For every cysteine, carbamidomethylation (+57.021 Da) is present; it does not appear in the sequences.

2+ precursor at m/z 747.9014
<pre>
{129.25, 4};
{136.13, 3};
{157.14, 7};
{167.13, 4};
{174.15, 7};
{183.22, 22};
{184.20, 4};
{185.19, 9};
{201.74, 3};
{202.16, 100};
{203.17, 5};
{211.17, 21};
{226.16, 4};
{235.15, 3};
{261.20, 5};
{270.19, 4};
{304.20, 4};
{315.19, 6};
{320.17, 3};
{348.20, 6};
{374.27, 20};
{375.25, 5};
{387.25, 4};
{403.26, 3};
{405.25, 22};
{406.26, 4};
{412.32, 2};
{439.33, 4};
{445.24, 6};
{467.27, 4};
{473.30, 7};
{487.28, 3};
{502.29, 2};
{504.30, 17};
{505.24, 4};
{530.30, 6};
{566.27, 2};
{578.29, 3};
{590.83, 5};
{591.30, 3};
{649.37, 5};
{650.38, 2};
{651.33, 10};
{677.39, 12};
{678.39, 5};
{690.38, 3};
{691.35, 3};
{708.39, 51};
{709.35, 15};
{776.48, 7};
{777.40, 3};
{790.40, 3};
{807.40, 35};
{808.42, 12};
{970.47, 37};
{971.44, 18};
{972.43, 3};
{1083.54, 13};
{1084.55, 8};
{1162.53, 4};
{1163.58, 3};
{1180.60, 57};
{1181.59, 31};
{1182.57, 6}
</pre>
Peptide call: SNIPLYVGFVGSNK - 0.99
Theoretical neutral mass: 1493.7878 Da
Precursor error: +0.3 ppm
Matched intensity: 71%
Cleavages seen: 11 of 13
Protein match: Phage Tail Collar (Tery_1091, Q116W7)
Location: 203-216
Species: Trichodesmium erythraeum
Neutral mass: 1493.788 Da
Ion assignments:
- Y immonium, 136.13
- a2, 174.15
- b2-NH3, 185.19
- b2, 202.16
- y2, 261.20
- b3, 315.19
- y3, 348.20
- y4-H2O, 387.25
- y4, 405.25
- y4 13C, 406.26
- b4, 412.32
- y5-NH3, 487.28
- y5, 504.30
- y5 13C, 505.24
- y11 2+, 590.83
- y6, 651.33
- y7-H2O, 690.38
- y7-NH3, 691.35
- y7, 708.39
- y7 13C, 709.35
- y8-NH3, 790.40
- y8, 807.40
- y8 13C, 808.42
- y9, 970.47
- y9 13C, 971.44
- y10, 1083.54
- y10 13C, 1084.55
- y11-H2O, 1162.53
- y11, 1180.60
- y11 13C, 1181.59

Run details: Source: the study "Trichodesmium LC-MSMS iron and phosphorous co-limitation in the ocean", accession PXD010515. Sample species: Trichodesmium erythraeum IMS101. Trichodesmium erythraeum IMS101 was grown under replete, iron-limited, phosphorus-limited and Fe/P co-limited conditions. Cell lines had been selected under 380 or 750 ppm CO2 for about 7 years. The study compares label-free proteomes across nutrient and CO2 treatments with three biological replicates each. The sample: strain: IMS101. The peptides come from proteins digested with trypsin. Data were collected on Orbitrap Fusion. Expect fragment mass errors of up to 0.5 m/z.